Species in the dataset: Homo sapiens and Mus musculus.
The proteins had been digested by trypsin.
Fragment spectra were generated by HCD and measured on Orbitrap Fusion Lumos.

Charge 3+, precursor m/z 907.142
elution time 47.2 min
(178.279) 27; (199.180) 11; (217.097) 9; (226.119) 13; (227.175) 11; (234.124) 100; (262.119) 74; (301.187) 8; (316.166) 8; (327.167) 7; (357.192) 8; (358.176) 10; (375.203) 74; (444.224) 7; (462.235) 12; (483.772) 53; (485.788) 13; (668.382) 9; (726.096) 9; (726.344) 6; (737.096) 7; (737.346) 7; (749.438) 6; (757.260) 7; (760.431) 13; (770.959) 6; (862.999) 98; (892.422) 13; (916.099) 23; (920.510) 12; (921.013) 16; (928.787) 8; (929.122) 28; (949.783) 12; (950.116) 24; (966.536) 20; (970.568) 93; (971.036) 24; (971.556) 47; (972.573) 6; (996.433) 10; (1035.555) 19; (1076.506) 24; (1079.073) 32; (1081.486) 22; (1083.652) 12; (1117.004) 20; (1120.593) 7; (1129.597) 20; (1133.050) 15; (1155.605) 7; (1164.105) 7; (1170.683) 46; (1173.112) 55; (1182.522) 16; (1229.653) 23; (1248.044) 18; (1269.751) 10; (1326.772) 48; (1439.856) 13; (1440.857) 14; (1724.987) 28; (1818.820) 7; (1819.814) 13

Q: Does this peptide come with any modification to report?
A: No, nothing to report.

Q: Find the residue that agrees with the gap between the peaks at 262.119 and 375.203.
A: Gap 113.084: leucine or isoleucine (L/I), residue mass 113.084.

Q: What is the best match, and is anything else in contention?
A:
  NFLSTSETDPSTLGVSLPIGERLSAK - 0.99

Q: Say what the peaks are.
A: [(234.124, "a2"), (262.119, "b2"), (357.192, "b3-H2O"), (358.176, "b3-NH3"), (375.203, "b3"), (444.224, "b4-H2O"), (462.235, "b4"), (485.788, "y9++"), (760.431, "y7"), (770.959, "y15++"), (862.999, "y17++"), (920.510, "y18++"), (921.013, "y18++ isotope"), (970.568, "y9"), (971.036, "y19++"), (1035.555, "y20++"), (1079.073, "y21++"), (1083.652, "y10"), (1120.593, "y22-H2O++"), (1129.597, "y22++"), (1164.105, "y23-H2O++"), (1170.683, "y11"), (1173.112, "y23++"), (1229.653, "y24++"), (1269.751, "y12"), (1326.772, "y13"), (1439.856, "y14"), (1440.857, "y14 isotope"), (1724.987, "y17")]

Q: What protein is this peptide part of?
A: Centrosome and spindle pole-associated protein 1 (CSPP1, Q1MSJ5, Homo sapiens), residues 147 to 172.

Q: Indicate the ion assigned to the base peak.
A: The ion observed at m/z 234.124 is a2. It represents the first 2 residues (NF), charge 1+, minus CO.

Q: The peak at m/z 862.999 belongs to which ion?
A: m/z 862.999 represents y17++, namely the last 17 residues (PSTLGVSLPIGERLSAK), charge 2+.